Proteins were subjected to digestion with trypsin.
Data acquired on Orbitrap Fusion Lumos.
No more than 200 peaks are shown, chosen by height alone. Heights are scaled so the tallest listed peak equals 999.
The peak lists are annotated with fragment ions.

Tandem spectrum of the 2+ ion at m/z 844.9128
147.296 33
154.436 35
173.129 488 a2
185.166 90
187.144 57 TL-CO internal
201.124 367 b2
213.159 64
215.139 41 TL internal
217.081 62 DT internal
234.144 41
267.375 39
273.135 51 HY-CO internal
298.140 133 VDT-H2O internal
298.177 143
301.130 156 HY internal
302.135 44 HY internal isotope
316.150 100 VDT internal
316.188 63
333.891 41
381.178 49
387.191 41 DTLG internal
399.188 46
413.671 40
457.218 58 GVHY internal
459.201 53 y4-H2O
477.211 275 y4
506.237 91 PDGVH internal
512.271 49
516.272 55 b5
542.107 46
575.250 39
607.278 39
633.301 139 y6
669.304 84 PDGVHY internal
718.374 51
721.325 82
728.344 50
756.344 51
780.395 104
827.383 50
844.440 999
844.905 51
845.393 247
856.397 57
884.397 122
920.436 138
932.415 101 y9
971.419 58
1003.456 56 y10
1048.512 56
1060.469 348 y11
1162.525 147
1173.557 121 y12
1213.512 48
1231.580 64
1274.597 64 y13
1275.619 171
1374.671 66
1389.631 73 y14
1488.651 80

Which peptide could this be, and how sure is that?
TVVDTLGASPDGVHYSA (prob. 0.99)

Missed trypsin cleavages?
Zero.

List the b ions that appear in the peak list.
b2 and b5.

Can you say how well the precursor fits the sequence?
The theoretical m/z is 844.9099, which gives an error of +3.4 ppm.